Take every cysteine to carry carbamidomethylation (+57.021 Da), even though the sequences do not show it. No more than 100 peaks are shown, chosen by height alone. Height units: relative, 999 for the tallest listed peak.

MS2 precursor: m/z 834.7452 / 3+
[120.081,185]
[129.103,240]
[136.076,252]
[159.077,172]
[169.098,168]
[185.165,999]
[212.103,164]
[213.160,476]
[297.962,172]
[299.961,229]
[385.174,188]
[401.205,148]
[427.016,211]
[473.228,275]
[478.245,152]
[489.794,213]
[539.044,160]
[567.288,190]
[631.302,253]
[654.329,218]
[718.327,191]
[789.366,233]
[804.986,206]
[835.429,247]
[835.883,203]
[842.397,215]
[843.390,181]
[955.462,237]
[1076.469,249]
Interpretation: VIPATDLSEQISTAGTEASGTGNM[Oxidation]K[Label:13C(6)15N(2)] [probable]
Mods: oxidation on M24 and a heavy SILAC label on K25; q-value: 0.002; Stretches of unproven order: V1-I2, P3-A14, G15-E17, G20-T21, G22-K25
Peaks accounted for:
mz,ion
473.23,y4
631.30,y6
718.33,y7
789.37,y8
1076.47,y11
213.16,b2
654.33,y7-CH4SO
955.46,y10-CH4SO
185.17,a2
159.08,GT internal
169.10,PA internal
385.17,PATD internal
401.21,ATDL internal

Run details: Conditions of this sample: organism: Homo sapiens; hepatitis C virus; strain: Huh7.5; material: cell lysate streptavidin pull-down; extract: biotinylated proteins, streptavidin enrichment, in-gel trypsin digest. Peptides were generated by digestion with trypsin. Fragmentation was carried out by HCD, with Q Exactive as the instrument.